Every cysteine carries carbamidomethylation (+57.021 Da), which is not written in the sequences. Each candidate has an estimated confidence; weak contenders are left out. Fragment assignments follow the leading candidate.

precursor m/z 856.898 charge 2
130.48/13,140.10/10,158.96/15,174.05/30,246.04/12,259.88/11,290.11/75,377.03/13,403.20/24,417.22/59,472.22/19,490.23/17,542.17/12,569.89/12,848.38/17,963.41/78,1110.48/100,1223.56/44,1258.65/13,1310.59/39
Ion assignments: y4 = 490.23, b10 = 1223.56, y4-H2O = 472.22, p-NH3^2+ = 848.38
Interpretation: YEEALQEGRFEDAR
Certainty: tentative, 60%
Other possibilities: another sequence or form (tentative, 40%)
Observed mass: 1711.781 Da

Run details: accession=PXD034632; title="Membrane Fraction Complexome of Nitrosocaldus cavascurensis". Sample species: Candidatus Nitrosocaldus cavascurensis. Conditions of this sample: material: cell membrane fraction; medium: freshwater medium with 1 mM ammonium chloride and 1 mM pyruvate; setting: bioreactor batch culture at 68 °C, pH 7.0; extract: n-dodecyl-beta-D-maltoside solubilized membrane proteins, blue-native PAGE gel bands. Enzyme used for proteolysis: trypsin. The mass spectrometer was Q Exactive HF. Where isotope peaks gave a fragment's charge, it was converted to its singly charged m/z.